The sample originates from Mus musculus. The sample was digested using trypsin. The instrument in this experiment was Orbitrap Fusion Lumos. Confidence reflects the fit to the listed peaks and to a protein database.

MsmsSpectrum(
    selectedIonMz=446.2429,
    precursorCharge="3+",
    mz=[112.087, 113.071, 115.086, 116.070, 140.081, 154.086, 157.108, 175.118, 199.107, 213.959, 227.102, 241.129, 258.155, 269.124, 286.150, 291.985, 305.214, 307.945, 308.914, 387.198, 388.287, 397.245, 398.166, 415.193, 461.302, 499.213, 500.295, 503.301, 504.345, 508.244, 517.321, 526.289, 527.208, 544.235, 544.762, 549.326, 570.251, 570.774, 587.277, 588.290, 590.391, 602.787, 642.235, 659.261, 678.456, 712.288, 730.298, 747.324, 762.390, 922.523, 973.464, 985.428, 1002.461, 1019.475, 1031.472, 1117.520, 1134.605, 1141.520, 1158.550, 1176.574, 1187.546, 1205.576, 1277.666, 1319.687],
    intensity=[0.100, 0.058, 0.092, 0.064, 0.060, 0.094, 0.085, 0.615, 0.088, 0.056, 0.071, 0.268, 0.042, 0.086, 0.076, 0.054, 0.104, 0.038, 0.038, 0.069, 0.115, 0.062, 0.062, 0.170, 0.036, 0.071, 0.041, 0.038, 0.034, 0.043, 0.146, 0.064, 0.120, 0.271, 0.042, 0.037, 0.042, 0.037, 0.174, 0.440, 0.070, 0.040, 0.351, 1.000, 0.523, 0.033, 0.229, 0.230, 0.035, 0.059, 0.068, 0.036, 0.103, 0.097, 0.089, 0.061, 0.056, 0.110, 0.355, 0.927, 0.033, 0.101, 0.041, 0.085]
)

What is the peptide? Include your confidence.
1. REEEDAK(+304.21)R	firm

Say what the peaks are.
659.261 → b5
175.118 → y1
678.456 → y3
642.235 → b5-NH3
544.235 → b4
730.298 → b6
415.193 → b3
527.208 → b4-NH3
305.214 → intact tag
112.087 → R-NH3 immonium
269.124 → b2-NH3
157.108 → y1-H2O
286.150 → b2
590.391 → y2-NH3
387.198 → a3
526.289 → y6++
398.166 → b3-NH3
397.245 → y4++
922.523 → y5
258.155 → a2
504.345 → internal AK(+304.21)
712.288 → b6-H2O

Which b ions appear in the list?
b2, b3, b4, b5 and b6.